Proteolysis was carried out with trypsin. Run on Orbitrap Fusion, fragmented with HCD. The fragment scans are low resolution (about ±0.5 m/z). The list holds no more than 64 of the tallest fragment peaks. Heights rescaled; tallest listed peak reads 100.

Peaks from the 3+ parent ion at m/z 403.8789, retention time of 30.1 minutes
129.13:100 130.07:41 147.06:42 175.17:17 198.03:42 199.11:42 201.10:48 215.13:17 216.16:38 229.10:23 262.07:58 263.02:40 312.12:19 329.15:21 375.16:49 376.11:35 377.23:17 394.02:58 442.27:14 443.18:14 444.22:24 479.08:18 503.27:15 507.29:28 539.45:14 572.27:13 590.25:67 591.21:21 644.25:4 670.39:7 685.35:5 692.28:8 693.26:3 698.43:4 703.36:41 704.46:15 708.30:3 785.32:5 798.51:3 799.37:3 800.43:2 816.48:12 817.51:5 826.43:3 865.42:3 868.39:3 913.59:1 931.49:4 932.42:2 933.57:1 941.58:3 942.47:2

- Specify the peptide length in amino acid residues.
  The peptide is 10 residues long.

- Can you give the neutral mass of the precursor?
  The expression (m/z − 1.00728) × 3 evaluates to 1208.615 Da.

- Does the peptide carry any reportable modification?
  Yes. The peptide carries the following: oxidation on M2.

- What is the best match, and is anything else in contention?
  MM[Oxidation]DLISKIDK
Chance of being right: 0.85
Alternatives: M[Oxidation]MDLISKIDK, 0.10

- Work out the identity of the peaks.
  y(1) 147.06; y(2) 262.07; y(3) 375.16; y(4) 503.27; y(5) 590.25; y(6) 703.36; y(7) 816.48; y(8) 931.49; b(3) 394.02; y(1)-H2O 129.13; y(5)-H2O 572.27; y(6)-H2O 685.35; y(7)-H2O 798.51; a(4) 479.08; y(5) isotope 591.21; y(6) isotope 704.46; y(7) isotope 817.51; y(8) isotope 932.42

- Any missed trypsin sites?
  The missed-cleavage count is 1, with no cut after K7.

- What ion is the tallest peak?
  m/z 129.13: y(1)-H2O, the last residue (K), charge 1+ after loss of water.

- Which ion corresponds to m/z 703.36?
  The peak at m/z 703.36 is the ion y(6), which here means the last 6 residues (ISKIDK), charge 1+.

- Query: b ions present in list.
  b3.